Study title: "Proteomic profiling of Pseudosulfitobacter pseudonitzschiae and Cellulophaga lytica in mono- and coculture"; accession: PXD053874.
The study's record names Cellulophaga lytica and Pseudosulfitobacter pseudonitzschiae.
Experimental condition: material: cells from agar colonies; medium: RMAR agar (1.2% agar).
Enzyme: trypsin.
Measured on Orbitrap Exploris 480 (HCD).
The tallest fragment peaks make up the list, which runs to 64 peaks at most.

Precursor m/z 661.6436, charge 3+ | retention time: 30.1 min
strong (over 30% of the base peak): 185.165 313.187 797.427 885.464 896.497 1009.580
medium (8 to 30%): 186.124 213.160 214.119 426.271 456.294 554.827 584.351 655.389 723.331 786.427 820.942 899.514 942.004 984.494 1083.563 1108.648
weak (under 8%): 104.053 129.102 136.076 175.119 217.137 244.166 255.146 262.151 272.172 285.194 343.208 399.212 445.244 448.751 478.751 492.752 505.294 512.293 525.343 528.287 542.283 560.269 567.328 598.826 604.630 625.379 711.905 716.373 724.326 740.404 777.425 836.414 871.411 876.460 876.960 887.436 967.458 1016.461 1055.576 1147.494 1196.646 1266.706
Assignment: LKWGESADEMIYDNSPK, probability 90%
Molecular formula: C87H131N21O30S
Monoisotopic mass: 1981.9091 Da
Bond coverage: 7 of 16
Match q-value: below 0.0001
Source protein: Amidohydrolase (Celly_0272, F0RH69)
Species: Cellulophaga lytica
Measured neutral mass: 1981.909 Da
Assigned peaks:
ion	m/z
imm M	104.053
y1-H2O	129.102
imm Y	136.076
y4-H2O++	214.119
y2	244.166
y3-H2O	313.187
y4	445.244
y5	560.269
y6	723.331
y7	836.414
b8	887.436
y8	967.458
b9	1016.461
b10	1147.494
Probably co-isolated: VIESMRPNGVLMAQIAPR [z=3] - y1 175.119, b2 213.160, y2 272.172, y3 343.208, y4 456.294, y5 584.351, y6 655.389, b6 716.373, y7 786.427, y8 899.514, b9 984.494, b10 1083.563, b11 1196.646, y12 1266.706